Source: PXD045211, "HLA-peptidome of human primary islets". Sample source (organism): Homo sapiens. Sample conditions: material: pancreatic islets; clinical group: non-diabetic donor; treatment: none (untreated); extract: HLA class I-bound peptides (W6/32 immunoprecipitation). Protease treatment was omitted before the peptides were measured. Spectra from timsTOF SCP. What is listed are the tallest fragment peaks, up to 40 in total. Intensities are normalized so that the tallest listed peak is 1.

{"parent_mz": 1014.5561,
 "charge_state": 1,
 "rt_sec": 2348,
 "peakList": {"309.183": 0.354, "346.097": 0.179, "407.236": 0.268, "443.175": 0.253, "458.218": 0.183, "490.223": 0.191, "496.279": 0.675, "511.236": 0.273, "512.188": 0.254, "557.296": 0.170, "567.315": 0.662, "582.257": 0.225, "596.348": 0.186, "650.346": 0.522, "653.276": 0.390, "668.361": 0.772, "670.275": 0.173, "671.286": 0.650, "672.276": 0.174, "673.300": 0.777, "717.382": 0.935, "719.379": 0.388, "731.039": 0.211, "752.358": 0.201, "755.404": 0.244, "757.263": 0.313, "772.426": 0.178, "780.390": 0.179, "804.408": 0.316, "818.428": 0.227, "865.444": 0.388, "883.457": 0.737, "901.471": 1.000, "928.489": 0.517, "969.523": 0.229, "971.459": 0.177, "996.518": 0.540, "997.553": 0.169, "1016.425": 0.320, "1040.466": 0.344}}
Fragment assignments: 717.382 = y7 | 804.408 = y8 | 901.471 = y9 | 496.279 = b5 | 567.315 = b6 | 668.361 = b7 | 755.404 = b8 | 883.457 = b9 | 650.346 = b7-H2O | 865.444 = b9-H2O
Putative peptide: LPSPTATSQL
Match confidence: 99%
Chemical formula: C44H75N11O16 | Mass error: +9.4 ppm | Intensity explained: 42% | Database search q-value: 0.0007 | Source protein: Heterogeneous nuclear ribonucleoprotein K (HNRNPK, P61978) | Organism: Homo sapiens | Precursor neutral mass: 1013.549 Da | Stretches of unproven order: P4-T5